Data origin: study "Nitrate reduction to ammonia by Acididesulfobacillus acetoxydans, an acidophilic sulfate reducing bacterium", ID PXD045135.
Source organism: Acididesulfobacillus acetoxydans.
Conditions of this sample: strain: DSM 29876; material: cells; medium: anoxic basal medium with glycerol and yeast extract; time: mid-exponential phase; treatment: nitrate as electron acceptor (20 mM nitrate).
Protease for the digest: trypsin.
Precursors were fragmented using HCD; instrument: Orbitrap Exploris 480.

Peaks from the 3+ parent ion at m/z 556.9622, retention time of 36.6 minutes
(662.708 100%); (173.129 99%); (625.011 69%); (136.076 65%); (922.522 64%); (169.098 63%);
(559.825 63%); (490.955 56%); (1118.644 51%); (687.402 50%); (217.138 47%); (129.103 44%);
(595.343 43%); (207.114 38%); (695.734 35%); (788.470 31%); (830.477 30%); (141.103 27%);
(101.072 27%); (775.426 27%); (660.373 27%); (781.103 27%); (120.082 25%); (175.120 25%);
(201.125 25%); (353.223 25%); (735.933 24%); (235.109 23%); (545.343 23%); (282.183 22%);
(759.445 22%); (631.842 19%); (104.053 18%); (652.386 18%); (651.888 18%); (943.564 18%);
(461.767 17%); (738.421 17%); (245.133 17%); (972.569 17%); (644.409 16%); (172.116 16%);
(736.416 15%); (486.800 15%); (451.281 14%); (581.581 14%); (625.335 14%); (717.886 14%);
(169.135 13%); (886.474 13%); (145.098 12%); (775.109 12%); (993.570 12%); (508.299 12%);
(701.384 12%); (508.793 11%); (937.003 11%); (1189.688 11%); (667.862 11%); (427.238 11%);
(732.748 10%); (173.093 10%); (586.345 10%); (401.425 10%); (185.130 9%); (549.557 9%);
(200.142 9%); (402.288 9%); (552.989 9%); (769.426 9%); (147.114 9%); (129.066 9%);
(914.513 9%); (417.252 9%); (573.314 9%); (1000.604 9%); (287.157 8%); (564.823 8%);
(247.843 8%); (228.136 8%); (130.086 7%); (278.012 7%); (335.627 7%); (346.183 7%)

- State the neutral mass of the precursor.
  1667.865 Da. Working: subtract the proton mass 1.00728 from the m/z, then multiply by 3.

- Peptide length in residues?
  The peptide is 15 residues long.

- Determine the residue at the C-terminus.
  R = arginine.

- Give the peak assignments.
  - 120.082: immonium F
- 136.076: immonium Y
- 175.120: y1
- 207.114: a2
- 235.109: b2
- 402.288: y3
- 631.842: y11^2
- 644.409: y5
- 717.886: y13^2
- 759.445: y6
- 830.477: y7
- 943.564: y8

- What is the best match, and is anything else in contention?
  YATAGDFLADLEKVR
Probability correct: 0.99
Likely co-fragmented peptide: MITVQQVITDRDTLAQALKDKIER [z=5] - b2 245.133, b3 346.183, y4 545.343, b5 573.314, y5 660.373, y6 788.470